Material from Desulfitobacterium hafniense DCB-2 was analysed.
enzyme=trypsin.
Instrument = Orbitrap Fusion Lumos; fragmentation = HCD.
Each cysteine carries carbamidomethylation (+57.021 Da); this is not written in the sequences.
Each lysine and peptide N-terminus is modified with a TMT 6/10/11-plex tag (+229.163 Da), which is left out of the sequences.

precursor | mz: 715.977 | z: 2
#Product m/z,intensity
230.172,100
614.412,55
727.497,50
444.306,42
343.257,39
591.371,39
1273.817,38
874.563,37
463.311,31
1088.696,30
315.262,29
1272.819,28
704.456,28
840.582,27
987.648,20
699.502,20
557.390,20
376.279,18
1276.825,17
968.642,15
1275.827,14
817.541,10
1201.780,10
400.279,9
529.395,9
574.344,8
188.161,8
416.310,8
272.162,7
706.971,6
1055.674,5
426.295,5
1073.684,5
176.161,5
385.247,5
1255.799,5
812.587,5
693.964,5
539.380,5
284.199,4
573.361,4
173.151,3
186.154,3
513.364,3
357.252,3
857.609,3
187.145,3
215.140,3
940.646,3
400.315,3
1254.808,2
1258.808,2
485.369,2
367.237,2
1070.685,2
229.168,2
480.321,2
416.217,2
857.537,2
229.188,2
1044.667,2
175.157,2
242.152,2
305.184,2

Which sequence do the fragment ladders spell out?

Given a precursor m/z of 715.977 and a charge of 2+, the neutral mass equals 1429.939 Da.

y ladder, starting at 19.018 for water plus a proton, read from the C-terminus:
y1 376.279: +357.261 = K(+229.16)
y2 463.311: +87.032 = S
y3 591.371: +128.060 = Q
y4 704.456: +113.085 = L/I
y5 817.541: +113.085 = L/I
y6 874.563: +57.022 = G
y7 987.648: +113.085 = L/I
y8 1088.696: +101.048 = T
Difference between MH+ and the last y ion: 342.25 = L/I with the terminal +229.16

With a proton (1.007) as the starting point, the b ladder from the N-terminus reads:
b1 343.257: +342.250 = L/I with the terminal +229.16
b2 444.306: +101.049 = T
b3 557.390: +113.084 = L/I
b4 614.412: +57.022 = G
b5 727.497: +113.085 = L/I
b6 840.582: +113.085 = L/I
b7 968.642: +128.060 = Q
b8 1055.674: +87.032 = S
Subtract the last b ion from the whole peptide (MH+, less water): 357.26 = K(+229.16)

Peptide matched to the spectrum: LTLGLIQSK, computed mass 1429.927 Da. The mass differences alone cannot distinguish L from I.

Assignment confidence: firm
Annotation: 376.279 [y1], 463.311 [y2], 591.371 [y3], 704.456 [y4], 817.541 [y5], 874.563 [y6], 987.648 [y7], 1088.696 [y8], 343.257 [b1], 444.306 [b2], 557.390 [b3], 614.412 [b4], 727.497 [b5], 840.582 [b6], 968.642 [b7], 1055.674 [b8], 573.361 [y3-H2O], 574.344 [y3-NH3], 857.537 [y6-NH3], 1070.685 [y8-H2O], 426.295 [b2-H2O], 539.380 [b3-H2O], 315.262 [a1], 416.310 [a2], 529.395 [a3], 699.502 [a5], 812.587 [a6], 940.646 [a7], 706.971 [p-H2O(2+)], 187.145 [internal TL-CO], 215.140 [internal TL], 242.152 [internal IQ], 272.162 [internal TLG], 284.199 [internal LGL], 385.247 [internal TLGL], 230.172 [tag ion]